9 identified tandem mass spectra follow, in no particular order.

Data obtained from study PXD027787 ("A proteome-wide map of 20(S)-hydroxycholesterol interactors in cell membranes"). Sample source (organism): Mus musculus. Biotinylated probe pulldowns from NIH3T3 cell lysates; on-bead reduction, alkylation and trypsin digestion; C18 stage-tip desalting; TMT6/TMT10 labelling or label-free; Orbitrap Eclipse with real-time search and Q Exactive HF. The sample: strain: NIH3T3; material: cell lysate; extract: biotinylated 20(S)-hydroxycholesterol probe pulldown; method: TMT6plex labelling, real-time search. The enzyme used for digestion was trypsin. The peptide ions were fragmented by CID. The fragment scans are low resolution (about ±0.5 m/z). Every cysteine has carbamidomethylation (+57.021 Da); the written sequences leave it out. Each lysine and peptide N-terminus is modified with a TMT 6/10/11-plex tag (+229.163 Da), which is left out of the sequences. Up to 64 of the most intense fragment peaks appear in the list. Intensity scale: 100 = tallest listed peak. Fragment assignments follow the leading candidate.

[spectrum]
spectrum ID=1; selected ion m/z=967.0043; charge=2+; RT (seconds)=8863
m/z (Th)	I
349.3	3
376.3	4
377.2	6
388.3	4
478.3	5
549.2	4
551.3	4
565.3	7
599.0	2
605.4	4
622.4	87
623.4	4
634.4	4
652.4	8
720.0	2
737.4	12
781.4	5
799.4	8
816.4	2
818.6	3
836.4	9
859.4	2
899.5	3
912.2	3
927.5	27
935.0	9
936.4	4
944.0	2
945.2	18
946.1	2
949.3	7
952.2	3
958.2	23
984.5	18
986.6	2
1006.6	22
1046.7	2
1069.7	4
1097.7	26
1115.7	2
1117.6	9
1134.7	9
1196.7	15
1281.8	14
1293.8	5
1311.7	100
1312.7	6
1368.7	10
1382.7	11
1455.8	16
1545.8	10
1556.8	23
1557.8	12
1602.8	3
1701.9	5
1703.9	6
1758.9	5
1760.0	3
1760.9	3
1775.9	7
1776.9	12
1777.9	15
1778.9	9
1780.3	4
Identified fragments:
y4 388.3
y5 +Y 551.3
y6 +A 622.4
y7 +D 737.4
y8 +V 836.4
y10 +GI 1006.6
y11 +Q 1134.7
y12 +F 1281.8
y13 +S 1368.7
y14 +S 1455.8
y15 +T 1556.8
b1 +F 377.2
b2 +T 478.3
b3 +S 565.3
b4 +S 652.4
b5 +F 799.4
b6 +Q 927.5
b7 +G 984.5
b8 +I 1097.7
b9 +V 1196.7
b10 +D 1311.7
b11 +A 1382.7
b12 +Y 1545.8
b13 +G 1602.8
b14 +V 1701.9
b15 +G 1758.9
y6-NH3 605.4
y11-NH3 1117.6
b4-H2O 634.4
b5-H2O 781.4
b10-H2O 1293.8
a1 349.3
a6 899.5
a8 1069.7
precursor-H2O 2+ 958.2
y6 M+1 623.4
b10 M+1 1312.7
y15 M+1 1557.8
b15 M+1 1760.0
Peptide call: FTSSFQGIVDAYGVGR (prob. 0.99)
Modifications: only the fixed ones; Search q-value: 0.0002; Protein's organism: Mus musculus

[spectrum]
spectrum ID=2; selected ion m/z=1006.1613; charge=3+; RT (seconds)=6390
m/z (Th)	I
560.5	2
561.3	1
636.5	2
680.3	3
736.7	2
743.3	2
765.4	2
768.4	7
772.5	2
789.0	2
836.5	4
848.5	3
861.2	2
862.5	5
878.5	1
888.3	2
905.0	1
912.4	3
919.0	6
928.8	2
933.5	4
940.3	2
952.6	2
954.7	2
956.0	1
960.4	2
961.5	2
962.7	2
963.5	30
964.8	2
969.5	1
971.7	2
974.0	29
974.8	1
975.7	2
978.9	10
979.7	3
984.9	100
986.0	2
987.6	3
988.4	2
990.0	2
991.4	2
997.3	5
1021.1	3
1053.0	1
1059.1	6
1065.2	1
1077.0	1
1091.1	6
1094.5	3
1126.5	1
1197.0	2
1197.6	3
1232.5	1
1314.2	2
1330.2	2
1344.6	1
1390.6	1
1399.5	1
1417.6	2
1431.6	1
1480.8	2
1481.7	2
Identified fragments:
y5 836.5
y9 2+ 768.4
b3 +CVF 636.5
b5 +EM[Oxidation] 912.4
b10 1481.7
b14 2+ 1091.1
y6-H2O 933.5
Peptide call: CVFEM[Oxidation]PNENDKLNDM[Oxidation]EPSK (prob. 0.90)
Modifications: oxidation on M5 and oxidation on M15; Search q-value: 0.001; Protein's organism: Mus musculus

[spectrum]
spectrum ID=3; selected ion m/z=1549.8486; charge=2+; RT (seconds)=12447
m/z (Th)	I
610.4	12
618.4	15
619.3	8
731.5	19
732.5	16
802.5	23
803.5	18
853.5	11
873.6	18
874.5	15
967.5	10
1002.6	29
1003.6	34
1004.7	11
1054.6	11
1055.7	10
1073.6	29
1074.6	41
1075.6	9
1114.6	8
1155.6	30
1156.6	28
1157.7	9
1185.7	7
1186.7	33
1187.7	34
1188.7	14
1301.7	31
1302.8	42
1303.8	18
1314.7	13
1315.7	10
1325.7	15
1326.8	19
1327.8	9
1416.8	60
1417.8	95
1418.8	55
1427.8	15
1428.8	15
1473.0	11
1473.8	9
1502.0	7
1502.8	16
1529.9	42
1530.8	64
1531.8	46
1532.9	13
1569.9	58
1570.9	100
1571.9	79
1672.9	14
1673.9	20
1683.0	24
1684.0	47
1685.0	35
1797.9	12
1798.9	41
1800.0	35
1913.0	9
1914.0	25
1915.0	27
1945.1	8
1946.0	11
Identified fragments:
y3 +FSK 610.4
y6 +SGV 853.5
y7 +N 967.5
y8 +S 1054.6
y9 +T 1155.6
y11 +GI 1325.7
y13 +PF 1569.9
y14 +I 1683.0
y15 +D 1797.9
y16 +D 1913.0
b3 +QFL 618.4
b4 +L 731.5
b5 +A 802.5
b6 +A 873.6
b7 +E 1002.6
b8 +A 1073.6
b9 +I 1186.7
b10 +D 1301.7
b11 +D 1416.8
b12 +I 1529.9
a12 1502.0
b3 M+1 619.3
Peptide call: QFLLAAEAIDDIPFGITSNSGVFSK (prob. 0.99)
Modifications: only the fixed ones; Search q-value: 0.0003; Protein's organism: Mus musculus

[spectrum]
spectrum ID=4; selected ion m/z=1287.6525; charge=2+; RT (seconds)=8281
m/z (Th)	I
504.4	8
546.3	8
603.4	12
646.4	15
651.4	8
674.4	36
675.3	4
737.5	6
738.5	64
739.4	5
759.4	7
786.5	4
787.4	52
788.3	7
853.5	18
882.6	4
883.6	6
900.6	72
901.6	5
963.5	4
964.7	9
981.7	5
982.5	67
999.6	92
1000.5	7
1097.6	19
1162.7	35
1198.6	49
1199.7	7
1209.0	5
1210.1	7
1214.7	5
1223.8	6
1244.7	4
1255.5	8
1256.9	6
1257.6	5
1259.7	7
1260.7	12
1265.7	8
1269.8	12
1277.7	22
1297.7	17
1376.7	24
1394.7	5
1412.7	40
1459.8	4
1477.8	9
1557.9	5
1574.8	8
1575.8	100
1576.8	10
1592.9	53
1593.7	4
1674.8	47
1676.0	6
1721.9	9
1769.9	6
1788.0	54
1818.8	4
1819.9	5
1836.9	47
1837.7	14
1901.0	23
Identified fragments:
y2 +QK 504.4
y3 +F 651.4
y4 +S 738.5
y5 +D 853.5
y6 +E 982.5
y7 +D 1097.6
y8 +T 1198.6
y9 +V 1297.7
y10 +D 1412.7
y11 +Y 1575.8
y12 +V 1674.8
y13 +L 1788.0
y14 +I 1901.0
b3 +DSN 546.3
b4 +G 603.4
b5 +A 674.4
b6 +I 787.4
b7 +L 900.6
b8 +V 999.6
b9 +Y 1162.7
b10 +D 1277.7
b11 +V 1376.7
b12 +T 1477.8
b13 +D 1592.9
b14 +E 1721.9
b15 +D 1836.9
y10-H2O 1394.7
y11-H2O 1557.9
y13-H2O 1769.9
b7-H2O 882.6
b7-NH3 883.6
b8-H2O 981.7
b10-H2O 1259.7
b10-NH3 1260.7
b12-H2O 1459.8
b13-H2O 1574.8
b15-H2O 1818.8
a5 646.4
a6 759.4
b5 M+1 675.3
y4 M+1 739.4
b6 M+1 788.3
b7 M+1 901.6
b8 M+1 1000.5
y8 M+1 1199.7
y11 M+1 1576.8
b13 M+1 1593.7
y12 M+1 1676.0
Peptide call: DSNGAILVYDVTDEDSFQK (prob. 0.99)
Modifications: only the fixed ones; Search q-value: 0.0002; Protein's organism: Mus musculus

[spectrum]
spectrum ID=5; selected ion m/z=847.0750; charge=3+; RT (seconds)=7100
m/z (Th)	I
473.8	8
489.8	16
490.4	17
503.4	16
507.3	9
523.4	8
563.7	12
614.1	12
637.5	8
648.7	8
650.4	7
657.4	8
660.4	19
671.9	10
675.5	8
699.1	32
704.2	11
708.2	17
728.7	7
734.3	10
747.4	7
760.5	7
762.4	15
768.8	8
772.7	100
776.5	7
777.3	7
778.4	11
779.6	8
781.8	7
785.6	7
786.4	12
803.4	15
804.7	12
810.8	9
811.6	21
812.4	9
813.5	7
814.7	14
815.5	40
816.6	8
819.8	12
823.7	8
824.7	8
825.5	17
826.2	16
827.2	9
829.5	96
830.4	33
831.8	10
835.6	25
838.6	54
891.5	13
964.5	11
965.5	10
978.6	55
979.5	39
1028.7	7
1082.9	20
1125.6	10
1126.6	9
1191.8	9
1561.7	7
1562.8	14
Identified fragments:
y2 +FK 523.4
y3 +N 637.5
y6 +PDE 978.6
y6 2+ 489.8
y7 +F 1125.6
y8 2+ +T 614.1
b3 +DGT 503.4
b8 964.5
b11 2+ +YGE 657.4
b12 2+ +T 708.2
b13 +F 1561.7
b13 2+ 781.8
b18 2+ 1082.9
b12-H2O 2+ 699.1
b13-H2O 2+ 772.7
y6 M+1 979.5
y7 M+1 1126.6
Peptide call: DGTGGM[Oxidation]SIYGETFPDENFK (prob. 0.90)
Modifications: oxidation on M6; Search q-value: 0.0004; Protein's organism: Mus musculus

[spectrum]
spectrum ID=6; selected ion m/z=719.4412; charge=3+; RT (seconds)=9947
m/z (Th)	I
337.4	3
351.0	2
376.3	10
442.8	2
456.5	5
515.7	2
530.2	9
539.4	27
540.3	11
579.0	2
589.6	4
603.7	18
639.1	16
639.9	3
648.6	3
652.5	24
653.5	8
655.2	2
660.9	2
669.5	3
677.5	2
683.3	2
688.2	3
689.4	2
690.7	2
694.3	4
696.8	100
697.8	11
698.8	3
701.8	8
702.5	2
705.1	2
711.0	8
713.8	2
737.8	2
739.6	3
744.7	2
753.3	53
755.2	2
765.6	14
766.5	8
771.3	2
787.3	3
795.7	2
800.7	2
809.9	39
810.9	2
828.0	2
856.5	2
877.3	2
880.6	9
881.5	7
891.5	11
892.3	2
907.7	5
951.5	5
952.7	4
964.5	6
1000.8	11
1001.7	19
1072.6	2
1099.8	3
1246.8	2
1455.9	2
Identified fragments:
y1 +K 376.3
y2 +Y 539.4
y3 +L 652.5
y4 +I 765.6
y5 +D 880.6
y6 +A 951.5
y10 1455.9
b4 2+ 456.5
b5 2+ +F 530.2
b6 2+ +F 603.7
b7 2+ +A 639.1
b8 2+ +D 696.8
b9 2+ +I 753.3
b10 2+ +L 809.9
b11 2+ +Y 891.5
b10-H2O 2+ 800.7
precursor-H2O 3+ 713.8
y2 M+1 540.3
y3 M+1 653.5
y4 M+1 766.5
Peptide call: NKPLFFADILYK (prob. 0.99)
Modifications: only the fixed ones; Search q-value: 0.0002; Protein's organism: Mus musculus

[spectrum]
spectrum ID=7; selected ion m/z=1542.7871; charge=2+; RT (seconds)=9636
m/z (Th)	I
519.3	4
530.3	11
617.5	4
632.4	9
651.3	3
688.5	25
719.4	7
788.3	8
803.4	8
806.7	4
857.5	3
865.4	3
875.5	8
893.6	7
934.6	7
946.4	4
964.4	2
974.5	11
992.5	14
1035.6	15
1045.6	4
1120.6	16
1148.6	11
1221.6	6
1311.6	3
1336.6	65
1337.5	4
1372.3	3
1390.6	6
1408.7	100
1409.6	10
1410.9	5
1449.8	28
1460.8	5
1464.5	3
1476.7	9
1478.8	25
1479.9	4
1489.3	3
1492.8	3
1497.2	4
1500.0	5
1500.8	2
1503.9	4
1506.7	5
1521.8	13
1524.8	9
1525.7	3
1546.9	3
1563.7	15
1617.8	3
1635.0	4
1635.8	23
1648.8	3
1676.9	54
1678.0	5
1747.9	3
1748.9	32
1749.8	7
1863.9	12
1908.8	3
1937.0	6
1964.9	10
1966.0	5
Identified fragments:
y3 +GPK 530.3
y4 +S 617.5
y5 +A 688.5
y6 +D 803.4
y7 +M 934.6
y8 +T 1035.6
y9 +L 1148.6
y10 +Y 1311.6
y11 +P 1408.7
y12 +L 1521.8
y13 +N 1635.8
y14 +I 1748.9
y15 +D 1863.9
y16 +T 1964.9
b2 +CE 519.3
b3 +L 632.4
b4 +S 719.4
b7 +SSV 992.5
b8 +Q 1120.6
b9 +T 1221.6
b10 +D 1336.6
b11 +I 1449.8
b12 +N 1563.7
b13 +L 1676.9
b15 +PY 1937.0
y11-H2O 1390.6
y12-H2O 1503.9
y13-H2O 1617.8
b5-H2O 788.3
b6-H2O 875.5
b7-H2O 974.5
a6 865.4
a13 1648.8
b10 M+1 1337.5
y11 M+1 1409.6
b13 M+1 1678.0
y14 M+1 1749.8
y16 M+1 1966.0
Peptide call: CELSSSVQTDINLPYLTMDASGPK (prob. 0.99)
Modifications: only the fixed ones; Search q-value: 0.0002; Protein's organism: Mus musculus

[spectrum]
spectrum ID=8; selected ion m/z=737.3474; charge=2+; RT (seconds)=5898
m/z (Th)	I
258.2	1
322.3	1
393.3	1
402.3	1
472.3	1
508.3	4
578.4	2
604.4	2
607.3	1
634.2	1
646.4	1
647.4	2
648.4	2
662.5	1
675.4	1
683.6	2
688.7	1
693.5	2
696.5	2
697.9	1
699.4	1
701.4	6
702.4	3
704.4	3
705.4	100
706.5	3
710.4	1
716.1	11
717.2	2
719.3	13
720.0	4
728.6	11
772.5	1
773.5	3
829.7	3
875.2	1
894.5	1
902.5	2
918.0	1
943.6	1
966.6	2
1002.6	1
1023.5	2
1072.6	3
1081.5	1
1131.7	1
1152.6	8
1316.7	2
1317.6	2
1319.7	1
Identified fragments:
y7 966.6
b2 +YD 508.3
b6 1023.5
b7 +E 1152.6
precursor-H2O 2+ 728.6
Peptide call: YDVTWEEM[Oxidation]R (prob. 0.90)
Modifications: oxidation on M8; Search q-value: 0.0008; Protein's organism: Mus musculus

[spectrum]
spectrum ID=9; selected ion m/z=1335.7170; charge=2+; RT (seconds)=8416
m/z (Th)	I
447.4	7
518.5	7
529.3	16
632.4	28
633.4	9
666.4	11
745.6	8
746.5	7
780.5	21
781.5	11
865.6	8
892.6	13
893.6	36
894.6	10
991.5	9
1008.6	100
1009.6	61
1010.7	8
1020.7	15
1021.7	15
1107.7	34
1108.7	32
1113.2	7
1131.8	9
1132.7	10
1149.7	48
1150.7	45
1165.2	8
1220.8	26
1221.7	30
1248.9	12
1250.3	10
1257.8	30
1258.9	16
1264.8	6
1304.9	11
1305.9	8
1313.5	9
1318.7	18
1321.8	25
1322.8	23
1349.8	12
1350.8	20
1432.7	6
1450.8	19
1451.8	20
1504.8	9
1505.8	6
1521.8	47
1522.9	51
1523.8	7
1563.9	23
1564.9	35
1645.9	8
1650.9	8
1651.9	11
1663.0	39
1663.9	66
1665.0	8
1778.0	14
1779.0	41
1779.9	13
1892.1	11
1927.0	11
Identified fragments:
y2 +AK 447.4
y3 +A 518.5
y4 +N 632.4
y5 +I 745.6
y6 +F 892.6
y7 +Q 1020.7
y8 +E 1149.7
b3 +LGE 529.3
b4 +H 666.4
b5 +N 780.5
b6 +I 893.6
b7 +D 1008.6
b8 +V 1107.7
b9 +L 1220.8
b10 +E 1349.8
b14 1778.0
y8-H2O 1131.8
y8-NH3 1132.7
y11-NH3 1432.7
b7-NH3 991.5
a6 865.6
a10 1321.8
y4 M+1 633.4
b5 M+1 781.5
b6 M+1 894.6
b7 M+1 1009.6
Peptide call: LGEHNIDVLEGNEQFINAAK with an M+1 precursor (prob. 0.90)
Modifications: only the fixed ones